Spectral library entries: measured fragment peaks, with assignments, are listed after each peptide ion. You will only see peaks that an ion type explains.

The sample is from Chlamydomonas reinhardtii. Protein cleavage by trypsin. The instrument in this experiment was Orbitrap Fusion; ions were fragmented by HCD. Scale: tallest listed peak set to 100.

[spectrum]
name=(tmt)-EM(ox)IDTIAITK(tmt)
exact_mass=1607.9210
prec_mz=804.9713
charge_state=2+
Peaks
<230.1701, 15> intact tag;<331.2205, 3> a1;<376.2758, 13> y1;<477.3241, 6> y2;<590.4055, 3> y3
<661.4440, 7> y4;<670.3638, 6> b4-CH4SO;<734.3699, 2> b4;<771.4122, 2> b5-CH4SO;<772.9701, 100> prec-CH4SO²⁺
<774.5327, 3> y5;<795.9662, 5> prec-H2O²⁺;<875.5800, 5> y6;<948.4881, 3> b6;<990.6065, 3> y7
<1068.6129, 3> b8-CH4SO
Confidence in the match: 0.99

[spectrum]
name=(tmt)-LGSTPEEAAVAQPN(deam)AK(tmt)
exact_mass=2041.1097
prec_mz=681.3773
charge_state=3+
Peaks
<230.1705, 67> intact tag;<330.1992, 18> y4²⁺;<376.2769, 27> y1;<447.3128, 48> y2;<562.3397, 24> y3
<588.3604, 30> b4;<659.3940, 100> y4;<814.4523, 16> b6;<858.4799, 12> y6;<943.4904, 23> b7
<1014.5265, 15> b8;<1085.5657, 40> b9;<1184.6476, 10> b10
Confidence in the match: 0.99

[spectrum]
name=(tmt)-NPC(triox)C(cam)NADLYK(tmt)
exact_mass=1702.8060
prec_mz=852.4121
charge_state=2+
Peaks
<230.1703, 30> intact tag;<316.2191, 14> a1;<344.2133, 100> b1;<376.2759, 46> y1;<441.2722, 13> b2
<539.3395, 26> y2;<592.2624, 8> b3;<652.4250, 33> y3;<752.2902, 4> b4;<767.4533, 28> y4
<838.4897, 22> y5;<866.3235, 3> b5;<935.5070, 6> y6-NH3;<952.5315, 38> y6;<1094.5544, 5> y7-H2O
<1095.5355, 12> y7-NH3;<1112.5587, 50> y7;<1263.5702, 3> y8;<1360.6138, 4> y9
Confidence in the match: 0.90

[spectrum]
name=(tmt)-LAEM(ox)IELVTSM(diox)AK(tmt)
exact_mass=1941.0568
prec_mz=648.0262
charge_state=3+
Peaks
<230.1712, 34> intact tag;<376.2756, 100> y1;<447.3130, 35> y2;<610.3454, 32> y3;<690.3808, 36> b4
<691.3726, 13> y10-H2O²⁺;<697.3737, 23> y4;<798.4182, 41> y5;<803.4620, 25> b5;<932.5024, 39> b6
<1045.5804, 28> b7
Confidence in the match: 0.90